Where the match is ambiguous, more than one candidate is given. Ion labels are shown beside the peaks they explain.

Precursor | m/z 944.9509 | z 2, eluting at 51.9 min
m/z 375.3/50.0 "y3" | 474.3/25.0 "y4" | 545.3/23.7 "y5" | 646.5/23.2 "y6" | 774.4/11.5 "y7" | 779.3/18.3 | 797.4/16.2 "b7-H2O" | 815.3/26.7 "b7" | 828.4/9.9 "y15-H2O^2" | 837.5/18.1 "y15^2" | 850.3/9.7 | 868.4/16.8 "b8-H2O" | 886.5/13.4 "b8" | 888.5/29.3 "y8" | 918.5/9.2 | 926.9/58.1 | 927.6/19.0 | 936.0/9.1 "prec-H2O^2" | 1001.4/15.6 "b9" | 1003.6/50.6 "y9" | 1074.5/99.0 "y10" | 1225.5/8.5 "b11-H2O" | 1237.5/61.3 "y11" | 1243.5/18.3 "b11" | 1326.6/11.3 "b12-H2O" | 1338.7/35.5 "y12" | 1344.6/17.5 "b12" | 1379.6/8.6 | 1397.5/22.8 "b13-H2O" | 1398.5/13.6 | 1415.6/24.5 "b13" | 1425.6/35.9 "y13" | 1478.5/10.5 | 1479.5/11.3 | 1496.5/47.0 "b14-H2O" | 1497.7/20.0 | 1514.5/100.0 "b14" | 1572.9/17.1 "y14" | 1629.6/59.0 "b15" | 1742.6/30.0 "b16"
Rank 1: SQTFSTYADNQTAVDIK, 0.99
Modifications: none
Calculated monoisotopic mass: 1887.8850 Da
Mass error: +1.2 ppm
Matched intensity: 84%
Order not fixed by the main ion series: S1-Q2

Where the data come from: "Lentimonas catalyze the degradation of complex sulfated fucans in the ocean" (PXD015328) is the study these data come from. Sample details: organism: Lentimonas sp; material: cells; extract: soluble proteins, in-gel tryptic digest. Proteolytic enzyme: trypsin. Precursors were fragmented using CID; instrument: LTQ Orbitrap. The fragment scans are low resolution (about ±0.5 m/z).